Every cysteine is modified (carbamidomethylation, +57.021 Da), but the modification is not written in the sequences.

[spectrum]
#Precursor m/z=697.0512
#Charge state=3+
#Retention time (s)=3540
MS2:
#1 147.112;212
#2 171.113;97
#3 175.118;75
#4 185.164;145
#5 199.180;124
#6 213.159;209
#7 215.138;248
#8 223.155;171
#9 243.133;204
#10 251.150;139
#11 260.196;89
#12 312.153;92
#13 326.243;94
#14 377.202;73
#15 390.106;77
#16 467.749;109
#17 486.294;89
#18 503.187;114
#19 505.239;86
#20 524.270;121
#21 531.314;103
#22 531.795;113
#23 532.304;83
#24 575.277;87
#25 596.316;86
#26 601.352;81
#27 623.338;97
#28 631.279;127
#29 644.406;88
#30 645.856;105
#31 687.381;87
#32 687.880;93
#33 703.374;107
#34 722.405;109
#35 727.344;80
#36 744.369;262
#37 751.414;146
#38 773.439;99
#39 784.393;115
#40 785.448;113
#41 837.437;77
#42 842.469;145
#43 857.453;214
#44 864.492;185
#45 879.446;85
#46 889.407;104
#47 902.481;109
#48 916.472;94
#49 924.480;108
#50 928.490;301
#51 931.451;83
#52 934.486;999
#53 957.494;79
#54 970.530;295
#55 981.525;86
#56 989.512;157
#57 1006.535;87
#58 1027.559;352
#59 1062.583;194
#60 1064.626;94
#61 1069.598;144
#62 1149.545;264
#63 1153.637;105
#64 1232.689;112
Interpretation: KICNDIIAVKPDVVFTEK
Conf.: firm, 99%
Modifications: only the fixed ones; Chemical formula: C94H157N23O28S; Calculated monoisotopic mass: 2088.1289 Da; Error: +1.4 ppm; Intensity explained: 45%; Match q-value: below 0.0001; Protein match: T-complex protein 1 subunit gamma (A0A7M6UMW5); Location: 280-297; Precursor neutral mass: 2088.132 Da; Residues the ladder does not order: K1-I2, C3-D5, T16-E17
Peak assignments:
mz,ion
147.112,y1
171.113,AV internal
312.153,PDV internal
377.202,y3
390.106,CND internal
467.749,y8^2
503.187,ICND internal
524.270,y4
531.795,y9^2
623.338,y5
631.279,b5
722.405,y6
727.344,b6-NH3
744.369,b6
837.437,y7
857.453,b7
916.472,y8-H2O
924.480,y16^2
928.490,b8
934.486,y8
1027.559,b9
1062.583,y9
1232.689,y11

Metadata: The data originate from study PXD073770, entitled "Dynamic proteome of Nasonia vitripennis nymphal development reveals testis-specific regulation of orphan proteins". The sample originates from Nasonia vitripennis. The digesting enzyme was trypsin. The data come from Q Exactive HF.